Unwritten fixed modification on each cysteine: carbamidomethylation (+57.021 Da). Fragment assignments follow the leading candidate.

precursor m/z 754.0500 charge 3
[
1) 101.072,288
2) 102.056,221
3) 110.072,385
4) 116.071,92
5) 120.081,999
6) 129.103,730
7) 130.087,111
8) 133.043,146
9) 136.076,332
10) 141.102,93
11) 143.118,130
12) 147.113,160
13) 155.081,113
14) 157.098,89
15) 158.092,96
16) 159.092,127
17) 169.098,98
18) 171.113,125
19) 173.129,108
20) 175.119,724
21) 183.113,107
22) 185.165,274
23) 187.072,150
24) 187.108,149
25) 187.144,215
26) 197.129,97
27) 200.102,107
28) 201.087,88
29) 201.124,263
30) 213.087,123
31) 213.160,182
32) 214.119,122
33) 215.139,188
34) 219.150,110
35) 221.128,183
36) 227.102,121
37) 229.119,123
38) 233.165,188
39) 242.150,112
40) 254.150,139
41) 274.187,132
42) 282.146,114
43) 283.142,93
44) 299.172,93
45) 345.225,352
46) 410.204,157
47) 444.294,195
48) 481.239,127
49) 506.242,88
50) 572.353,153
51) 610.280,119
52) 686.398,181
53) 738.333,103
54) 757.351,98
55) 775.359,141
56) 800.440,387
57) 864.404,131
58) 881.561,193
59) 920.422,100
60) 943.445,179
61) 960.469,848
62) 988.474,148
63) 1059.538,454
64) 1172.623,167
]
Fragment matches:
  175.119 y1
  274.187 y2
  345.225 y3
  444.294 y4
  572.353 y5
  686.398 y6
  800.440 y7
  960.469 y8
  1059.538 y9
  1172.623 y10
  187.072 b2
  775.359 b7
  988.474 b10
  158.092 y1-NH3
  943.445 y8-NH3
  282.146 b3-H2O
  410.204 b4-H2O
  481.239 b5-H2O
  610.280 b6-H2O
  757.351 b7-H2O
  102.056 a1
  129.103 VG-CO internal
  143.118 GI-CO internal
  157.098 VG internal
  171.113 GI internal
  185.165 VL-CO internal
  200.102 QA internal
  201.087 AE internal
  213.160 VL internal
  214.119 VGG internal
  242.150 IQ internal
  299.172 GIQ internal
  101.072 immonium Q
  120.081 immonium F
  133.043 immonium C(cam)
Possible peptides:
* EGIQAEFVGGVLVCNNQVAVR as its M+1 isotope (probable)
Modifications: only the fixed ones
Intensity explained: 67%
Bonds covered: 13 of 20
From protein: Cleavage and polyadenylation specificity factor subunit 2 (CPSF2, Q9P2I0)
Position in protein: 731-751
Taxon: Homo sapiens
Measured neutral mass: 2259.128 Da (M+1 peak)

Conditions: The sample was prepared from Homo sapiens. Recorded for this sample: material: peripheral blood mononuclear cells; treatment: inflammatory stimulation plus dexamethasone; extract: nuclear proteins; method: Q Exactive LC-MS/MS. Proteolysis was carried out with trypsin. The fragments were produced by HCD.